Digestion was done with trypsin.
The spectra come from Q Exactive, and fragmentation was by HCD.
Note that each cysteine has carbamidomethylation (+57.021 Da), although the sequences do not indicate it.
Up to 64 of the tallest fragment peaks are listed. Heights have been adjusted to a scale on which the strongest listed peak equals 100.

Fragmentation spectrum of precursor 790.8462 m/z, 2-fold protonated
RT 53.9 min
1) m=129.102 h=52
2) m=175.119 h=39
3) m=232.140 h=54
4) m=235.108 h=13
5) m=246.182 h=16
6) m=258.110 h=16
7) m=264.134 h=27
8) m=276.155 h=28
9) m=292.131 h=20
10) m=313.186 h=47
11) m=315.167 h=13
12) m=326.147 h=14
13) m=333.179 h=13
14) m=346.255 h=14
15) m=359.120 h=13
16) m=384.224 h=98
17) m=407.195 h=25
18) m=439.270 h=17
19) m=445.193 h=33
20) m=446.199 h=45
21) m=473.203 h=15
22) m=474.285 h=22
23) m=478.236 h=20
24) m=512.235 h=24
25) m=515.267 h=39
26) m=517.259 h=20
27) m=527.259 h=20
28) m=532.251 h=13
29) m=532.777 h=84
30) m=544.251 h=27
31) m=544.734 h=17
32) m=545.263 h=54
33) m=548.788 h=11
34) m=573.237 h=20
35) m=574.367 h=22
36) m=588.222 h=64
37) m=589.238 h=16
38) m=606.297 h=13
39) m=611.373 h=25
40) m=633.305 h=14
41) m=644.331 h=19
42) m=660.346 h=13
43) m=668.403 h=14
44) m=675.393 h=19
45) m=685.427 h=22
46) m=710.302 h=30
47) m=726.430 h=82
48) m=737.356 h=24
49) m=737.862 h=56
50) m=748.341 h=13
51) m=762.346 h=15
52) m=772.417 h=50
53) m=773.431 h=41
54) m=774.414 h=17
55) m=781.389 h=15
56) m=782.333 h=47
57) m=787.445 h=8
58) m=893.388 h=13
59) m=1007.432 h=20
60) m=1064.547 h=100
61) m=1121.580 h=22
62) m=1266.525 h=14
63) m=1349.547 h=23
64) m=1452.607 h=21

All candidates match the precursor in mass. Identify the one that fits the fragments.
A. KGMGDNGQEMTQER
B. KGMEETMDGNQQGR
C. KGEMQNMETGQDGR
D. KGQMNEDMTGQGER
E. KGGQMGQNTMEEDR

Choose C, KGEMQNMETGQDGR. How many b and y ions match? 2 for A, 5 for B, 12 for C, 3 for D and 2 for E.

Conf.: almost certain
Matched peaks: 232.140 -> y2, 782.333 -> p-NH3^2, 446.199 -> b4, 175.119 -> y1, 1349.547 -> b12, 1452.607 -> y13, 1007.432 -> y9, 544.734 -> b10-H2O^2, 762.346 -> y7, 633.305 -> y6, 1266.525 -> y11, 893.388 -> y8, 315.167 -> b3, 532.251 -> y5